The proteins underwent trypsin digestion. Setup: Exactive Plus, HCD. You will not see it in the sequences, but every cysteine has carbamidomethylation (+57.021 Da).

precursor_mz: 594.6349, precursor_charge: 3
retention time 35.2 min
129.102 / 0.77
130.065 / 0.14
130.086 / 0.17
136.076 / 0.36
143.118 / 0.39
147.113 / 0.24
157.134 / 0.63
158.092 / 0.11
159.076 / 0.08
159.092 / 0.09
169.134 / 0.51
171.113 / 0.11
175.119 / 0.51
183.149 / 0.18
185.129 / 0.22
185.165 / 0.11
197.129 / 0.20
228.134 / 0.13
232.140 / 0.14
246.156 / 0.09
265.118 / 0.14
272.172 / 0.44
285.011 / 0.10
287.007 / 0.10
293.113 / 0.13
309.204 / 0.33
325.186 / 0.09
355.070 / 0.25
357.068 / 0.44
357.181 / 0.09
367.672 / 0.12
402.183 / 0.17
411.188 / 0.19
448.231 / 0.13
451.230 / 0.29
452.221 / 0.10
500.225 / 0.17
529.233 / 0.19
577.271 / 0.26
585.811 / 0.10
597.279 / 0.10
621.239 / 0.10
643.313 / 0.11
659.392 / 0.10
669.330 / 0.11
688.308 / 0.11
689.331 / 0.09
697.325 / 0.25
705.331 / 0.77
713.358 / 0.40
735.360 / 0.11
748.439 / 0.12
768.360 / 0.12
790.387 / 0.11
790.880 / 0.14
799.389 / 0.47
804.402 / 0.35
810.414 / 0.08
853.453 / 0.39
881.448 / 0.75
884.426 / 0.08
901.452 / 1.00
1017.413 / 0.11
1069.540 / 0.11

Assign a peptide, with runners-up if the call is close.
* AIQERDPAPVQEW[+15.9949]AR | 90%

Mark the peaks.
* 901.452 = y7
* 705.331 = y5
* 881.448 = b8
* 157.134 = a2
* 175.119 = y1
* 169.134 = internal PV-CO
* 799.389 = y13(2+)
* 713.358 = b6
* 853.453 = a8
* 804.402 = y6
* 451.230 = y7(2+)
* 577.271 = y4
* 185.129 = b2
* 197.129 = internal PV
* 529.233 = internal QERD
* 790.880 = y13-NH3(2+)
* 448.231 = y3
* 228.134 = internal VQ
* 1069.540 = y9
* 688.308 = y5-NH3
* 158.092 = y1-NH3
* 735.360 = y12(2+)
* 790.387 = y13-H2O(2+)
* 246.156 = y2
* 159.092 = imm(W)
* 325.186 = internal PVQ
* 357.181 = b6(2+)
* 810.414 = b7
* 884.426 = y7-NH3